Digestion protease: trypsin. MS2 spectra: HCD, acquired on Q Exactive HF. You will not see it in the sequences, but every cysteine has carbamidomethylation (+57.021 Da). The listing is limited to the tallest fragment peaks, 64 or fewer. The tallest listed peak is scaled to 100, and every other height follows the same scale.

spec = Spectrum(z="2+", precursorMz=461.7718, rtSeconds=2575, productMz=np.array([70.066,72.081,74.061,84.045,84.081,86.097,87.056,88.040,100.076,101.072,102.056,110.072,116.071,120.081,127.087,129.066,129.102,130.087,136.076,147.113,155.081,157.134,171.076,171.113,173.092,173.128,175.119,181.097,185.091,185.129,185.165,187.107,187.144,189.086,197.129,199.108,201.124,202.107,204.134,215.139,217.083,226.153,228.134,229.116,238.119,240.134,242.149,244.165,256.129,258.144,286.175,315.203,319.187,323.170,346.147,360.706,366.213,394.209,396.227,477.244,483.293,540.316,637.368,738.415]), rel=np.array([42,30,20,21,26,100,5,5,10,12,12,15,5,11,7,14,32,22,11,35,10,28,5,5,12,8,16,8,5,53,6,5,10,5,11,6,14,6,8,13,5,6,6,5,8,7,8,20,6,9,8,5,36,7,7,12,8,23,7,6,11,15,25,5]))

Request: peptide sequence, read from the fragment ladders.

For precursor m/z 461.7718 and charge 2+: neutral mass 921.529 Da.

y ions: C-terminus first, starting mass water plus a proton (19.018):
y1 147.113: +128.095 = K
y2 244.165: +97.052 = P
y3 315.203: +71.038 = A
y5 483.293: +168.090 = a mass that would fit A + P
y6 540.316: +57.023 = G
y7 637.368: +97.052 = P
y8 738.415: +101.047 = T
Gap from the last y ion to MH+: 184.12 = a mass that would fit A + L/I

Reading from the N-terminal end, the b series starts at a proton (1.007):
b2 185.129: +184.122 = a mass that would fit A + L/I
b3 286.175: +101.046 = T

Combined: <184.122>TPG<168.090>APK. These steps give only the mass of each gap.

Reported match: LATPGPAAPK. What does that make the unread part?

184.122 Da is LA, whose residues add up to 184.121.
168.090 Da is PA, whose residues add up to 168.090.
Whole peptide: calculated 921.528 Da, measured 921.529.

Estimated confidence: 0.99
Labelled peaks:
ion	m/z
Imm-L/I	86.10
b2	185.13
Imm-P	70.07
y7(2+)	319.19
y1	147.11
y1-18	129.10
a2	157.13
Imm-K-17	84.08
y7	637.37
internal-PGPAA	394.21
y1-17	130.09
Imm-T	74.06
y2	244.17
y6	540.32
y8-18(2+)	360.71
internal-AT	173.09
y5	483.29
internal-PG	155.08
y5(2+)	242.15
b3	286.18
internal-TPG-18	238.12
internal-TP-18	181.10
y9-18(2+)	396.23
internal-PGPA	323.17
internal-PAA	240.13
internal-PG-28	127.09
y2-18	226.15
internal-TPG	256.13
internal-TP	199.11
internal-TP-28	171.11
y3	315.20
y8	738.42